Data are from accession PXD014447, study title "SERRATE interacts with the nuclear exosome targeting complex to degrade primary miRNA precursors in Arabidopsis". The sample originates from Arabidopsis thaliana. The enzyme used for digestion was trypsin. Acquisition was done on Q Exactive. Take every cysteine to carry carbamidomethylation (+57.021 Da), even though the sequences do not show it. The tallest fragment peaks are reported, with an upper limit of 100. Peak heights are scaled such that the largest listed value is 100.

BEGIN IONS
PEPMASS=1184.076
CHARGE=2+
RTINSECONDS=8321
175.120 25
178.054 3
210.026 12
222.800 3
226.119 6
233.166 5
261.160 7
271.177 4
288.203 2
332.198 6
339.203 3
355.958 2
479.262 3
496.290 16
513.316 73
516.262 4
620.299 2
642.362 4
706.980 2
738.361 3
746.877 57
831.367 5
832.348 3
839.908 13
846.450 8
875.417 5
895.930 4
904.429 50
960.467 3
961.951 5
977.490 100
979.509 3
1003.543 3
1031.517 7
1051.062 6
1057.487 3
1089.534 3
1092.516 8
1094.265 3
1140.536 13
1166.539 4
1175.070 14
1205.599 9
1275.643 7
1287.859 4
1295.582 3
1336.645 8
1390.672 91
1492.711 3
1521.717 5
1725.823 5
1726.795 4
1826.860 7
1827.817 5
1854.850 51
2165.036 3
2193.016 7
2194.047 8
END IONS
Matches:
1) FLALDEADRMLDMGFEPQIR 99%
Formula: C104H163N27O32S2; Theoretical neutral mass: 2366.1399 Da; Bonds covered: 15 of 19; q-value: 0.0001; Order not shown by the fragments: F1-L2, A7-D8, G14-F15, P17-Q18
Peak labels: 175.120 (y1 +R) | 288.203 (y2 +I) | 513.316 (y4 +PQ) | 642.362 (y5 +E) | 846.450 (y7 +GF) | 977.490 (y8 +M) | 1092.516 (y9 +D) | 1205.599 (y10 +L) | 1336.645 (y11 +M) | 746.877 (y12++ +R) | 839.908 (y14++ +AD) | 904.429 (y15++ +E) | 961.951 (y16++ +D) | 261.160 (b2 +FL) | 332.198 (b3 +A) | 875.417 (b8) | 1031.517 (b9 +R) | 1275.643 (b11 +ML) | 1390.672 (b12 +D) | 1521.717 (b13 +M) | 1854.850 (b16 +GFE) | 271.177 (y2-NH3) | 496.290 (y4-NH3) | 960.467 (y8-NH3) | 738.361 (y12-NH3++) | 233.166 (a2) | 1826.860 (a16) | 1175.070 (parent-H2O++) | 226.119 (internal-PQ) | 339.203 (internal-PQI) | 516.262 (internal-DRML)